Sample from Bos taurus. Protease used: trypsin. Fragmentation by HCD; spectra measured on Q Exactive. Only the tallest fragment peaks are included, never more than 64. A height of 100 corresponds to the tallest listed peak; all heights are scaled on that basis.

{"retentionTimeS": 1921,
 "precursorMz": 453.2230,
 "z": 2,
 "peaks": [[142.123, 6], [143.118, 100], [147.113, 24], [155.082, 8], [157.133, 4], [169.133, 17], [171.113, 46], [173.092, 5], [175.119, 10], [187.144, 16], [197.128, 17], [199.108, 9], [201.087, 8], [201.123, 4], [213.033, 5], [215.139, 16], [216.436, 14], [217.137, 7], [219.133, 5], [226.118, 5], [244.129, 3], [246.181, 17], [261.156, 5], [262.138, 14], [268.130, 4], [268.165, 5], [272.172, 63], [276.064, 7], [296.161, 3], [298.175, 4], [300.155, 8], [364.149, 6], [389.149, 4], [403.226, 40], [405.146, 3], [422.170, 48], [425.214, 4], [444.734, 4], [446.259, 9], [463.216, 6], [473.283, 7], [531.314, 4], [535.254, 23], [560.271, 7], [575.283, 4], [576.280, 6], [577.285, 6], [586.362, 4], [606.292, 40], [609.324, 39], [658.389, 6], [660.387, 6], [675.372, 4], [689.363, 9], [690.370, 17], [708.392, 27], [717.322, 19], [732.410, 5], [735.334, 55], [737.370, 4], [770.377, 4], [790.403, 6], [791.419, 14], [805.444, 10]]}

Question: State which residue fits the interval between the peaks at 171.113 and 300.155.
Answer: The gap amounts to 129.042; the matching residue is glutamate (E) at residue mass 129.043.

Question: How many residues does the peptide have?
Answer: Residues: 8.

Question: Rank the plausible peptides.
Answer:
  GLEAIC[Carbamidomethyl]DK (99%)

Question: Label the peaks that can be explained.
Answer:
a2	143.118
y1	147.113
b2	171.113
internal EA-CO	173.092
internal EA	201.087
y2-H2O	244.129
y2	262.138
y4²⁺	268.130
internal C[Carbamidomethyl]D	276.064
b3	300.155
internal IC[Carbamidomethyl]D	389.149
y3-NH3	405.146
y3	422.170
y4	535.254
y5	606.292
y6-H2O	717.322
y6	735.334

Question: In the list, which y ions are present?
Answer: y1, y2, y3, y4, y5 and y6.

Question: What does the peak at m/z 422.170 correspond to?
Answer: That's y3 at m/z 422.170, in other words the last 3 residues (CDK), charge 1+.